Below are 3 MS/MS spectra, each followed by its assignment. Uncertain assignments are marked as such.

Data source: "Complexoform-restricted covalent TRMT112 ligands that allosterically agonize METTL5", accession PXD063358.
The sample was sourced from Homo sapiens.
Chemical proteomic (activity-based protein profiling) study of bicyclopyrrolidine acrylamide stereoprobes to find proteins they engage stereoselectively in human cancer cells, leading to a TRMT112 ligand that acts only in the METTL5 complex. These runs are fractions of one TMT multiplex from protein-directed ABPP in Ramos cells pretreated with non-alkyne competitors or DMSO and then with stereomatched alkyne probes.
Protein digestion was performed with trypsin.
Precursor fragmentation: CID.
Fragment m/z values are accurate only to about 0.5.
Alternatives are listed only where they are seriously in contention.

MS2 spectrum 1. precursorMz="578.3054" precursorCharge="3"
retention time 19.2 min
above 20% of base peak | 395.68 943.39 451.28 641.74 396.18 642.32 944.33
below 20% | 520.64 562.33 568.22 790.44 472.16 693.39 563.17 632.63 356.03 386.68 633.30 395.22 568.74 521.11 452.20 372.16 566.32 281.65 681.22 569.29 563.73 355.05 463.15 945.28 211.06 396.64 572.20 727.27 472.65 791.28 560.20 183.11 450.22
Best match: SQRPEESEPLEK(tmtpro)
Chance of being right: 0.99
Peaks accounted for:
y1	451.28
y3	693.39
y4	790.44
y4(2+)	395.68
b3	372.16
b6	727.27
b8	943.39
b8(2+)	472.16
b9(2+)	520.64
b11(2+)	641.74
y2-H2O	562.33
b8-H2O(2+)	463.15
y7(2+) or b10-H2O(2+)	568.22
y4+i	791.28
b8+i	944.33

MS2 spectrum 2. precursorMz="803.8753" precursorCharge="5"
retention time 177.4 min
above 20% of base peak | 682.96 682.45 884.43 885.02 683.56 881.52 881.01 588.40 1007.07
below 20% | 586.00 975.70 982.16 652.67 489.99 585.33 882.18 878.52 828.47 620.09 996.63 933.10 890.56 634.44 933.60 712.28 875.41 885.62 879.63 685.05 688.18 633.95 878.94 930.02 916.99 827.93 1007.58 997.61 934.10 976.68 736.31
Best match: (tmtpro)-AVLPPTLPQPASHFPPPPPPPPLPPPPPPLAPVLLR via the M+2 peak
Chance of being right: 0.90
Peaks accounted for:
y8	878.52
y9	975.70
y11(2+)	585.33
y12(2+)	633.95
y13(2+)	682.45
y17(2+)	885.02
y18(2+)	933.10
b3	588.40
b7	996.63
b14(2+)	881.01
y9+i	976.68
b7+i	997.61

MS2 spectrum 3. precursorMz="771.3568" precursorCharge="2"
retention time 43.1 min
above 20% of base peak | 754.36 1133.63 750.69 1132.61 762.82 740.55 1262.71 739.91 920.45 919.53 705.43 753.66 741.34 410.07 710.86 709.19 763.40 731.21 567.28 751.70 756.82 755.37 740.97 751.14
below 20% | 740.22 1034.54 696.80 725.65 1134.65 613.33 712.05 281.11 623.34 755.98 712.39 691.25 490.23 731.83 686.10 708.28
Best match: (tmtpro)-GQTGGDVNVEM(ox)D
Chance of being right: 0.60
Other contenders: other - 0.40
Peaks accounted for:
y2	281.11
y3	410.07
y5	623.34
b2	490.23
b5	705.43
b7	919.53
b9	1132.61